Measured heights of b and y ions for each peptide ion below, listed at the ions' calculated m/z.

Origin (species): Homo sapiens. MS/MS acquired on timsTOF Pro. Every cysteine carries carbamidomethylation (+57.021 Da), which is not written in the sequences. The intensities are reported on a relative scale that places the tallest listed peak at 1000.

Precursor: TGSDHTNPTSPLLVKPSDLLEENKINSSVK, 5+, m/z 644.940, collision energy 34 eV
	300.125 [638] <b6^2>
	357.146 [513] <b7^2>
	361.135 [397] <b4>
	388.237 [422] <y7^2>
	405.672 [462] <b8^2>
	420.245 [201] <y4>
	445.259 [367] <y8^2>
	498.194 [337] <b5>
	534.288 [472] <y5>
	574.301 [558] <y10^2>
	599.242 [337] <b6>
	604.781 [281] <b12^2>
	630.843 [296] <y11^2>
	647.372 [286] <y6>
	687.385 [513] <y12^2>
	713.285 [1000] <b7>
	775.467 [613] <y7>
	788.415 [387] <y14^2>
	810.338 [241] <b8>
	823.431 [558] <b16^2>
	836.941 [518] <y15^2>
	889.510 [347] <y8>
	900.989 [578] <y16^2>
	911.385 [518] <b9>
	924.460 [161] <b18^2>
	950.523 [266] <y17^2>
	998.417 [121] <b10>
	1018.553 [246] <y9>
	1063.607 [261] <y19^2>
	1147.595 [141] <y10>
	1155.649 [296] <y21^2>
	1575.822 [317] <y14>

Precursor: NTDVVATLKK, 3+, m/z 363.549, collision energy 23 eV
	275.208 [805] <y2>
	379.760 [1000] <y7^2>
	388.292 [965] <y3>
	430.193 [494] <b4>
	489.340 [816] <y4>
	560.377 [736] <y5>
	659.445 [483] <y6>

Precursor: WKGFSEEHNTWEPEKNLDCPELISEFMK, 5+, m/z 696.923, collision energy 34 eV
	278.153 [234] <y2>
	321.152 [420] <y5^2>
	425.222 [177] <y3>
	432.698 [416] <b7^2>
	501.227 [425] <b8^2>
	519.271 [226] <b4>
	547.284 [363] <y9^2>
	554.264 [907] <y4>
	558.249 [323] <b9^2>
	606.303 [243] <b5>
	608.773 [332] <b10^2>
	641.296 [1000] <y5>
	754.380 [398] <y6>
	766.334 [381] <b12^2>
	798.376 [137] <y13^2>
	864.389 [296] <b7>
	867.464 [412] <y7>
	879.381 [531] <b14^2>
	943.429 [451] <b15^2>
	996.507 [345] <y8>
	1000.450 [323] <b16^2>
	1001.448 [128] <b8>
	1183.556 [248] <y19^2>
	1364.111 [363] <b22^2>

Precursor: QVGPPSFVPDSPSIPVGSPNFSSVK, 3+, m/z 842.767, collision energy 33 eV
	341.182 [490] <y6^2>
	420.245 [1000] <y4>
	559.796 [625] <y11^2>
	566.293 [635] <b6>
	659.854 [798] <y13^2>
	778.409 [461] <y7>
	812.430 [510] <b8>
	857.936 [971] <y17^2>
	922.463 [212] <y9>
	981.004 [625] <y19^2>
	1118.584 [567] <y11>
	1208.595 [673] <b12>

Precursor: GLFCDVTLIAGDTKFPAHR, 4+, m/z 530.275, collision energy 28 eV
	312.178 [273] <y2>
	318.181 [273] <b3>
	383.215 [380] <y3>
	428.743 [361] <y7^2>
	478.212 [250] <b4>
	480.268 [356] <y4>
	514.767 [1000] <y9^2>
	550.286 [504] <y10^2>
	593.239 [504] <b5>
	606.828 [491] <y11^2>
	627.336 [370] <y5>
	663.370 [495] <y12^2>
	692.307 [319] <b6>
	713.894 [46] <y13^2>
	755.431 [375] <y6>
	820.941 [310] <y15^2>
	856.479 [366] <y7>
	900.957 [287] <y16^2>
	1028.527 [412] <y9>
	1099.564 [213] <y10>

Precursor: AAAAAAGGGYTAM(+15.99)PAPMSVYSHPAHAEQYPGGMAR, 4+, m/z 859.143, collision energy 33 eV
	285.156 [1000] <b4>
	356.193 [686] <b5>
	427.230 [823] <b6>
	434.218 [387] <y4>
	608.780 [919] <y11^2>
	644.299 [927] <y12^2>
	761.354 [500] <y14^2>
	879.414 [484] <y8>
	933.443 [427] <b12>
	1093.499 [379] <y20^2>

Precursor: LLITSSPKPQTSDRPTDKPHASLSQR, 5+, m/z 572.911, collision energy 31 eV
	390.210 [600] <y3>
	399.714 [1000] <y7^2>
	503.294 [600] <y4>
	590.326 [414] <y5>
	620.326 [743] <y11^2>
	627.359 [771] <b12^2>
	661.363 [371] <y6>
	668.852 [464] <y12^2>
	798.422 [279] <y7>
	895.474 [493] <y8>
	962.485 [529] <y17^2>
	1011.012 [628] <y18^2>
	1136.108 [807] <b21^2>
	1239.644 [164] <y11>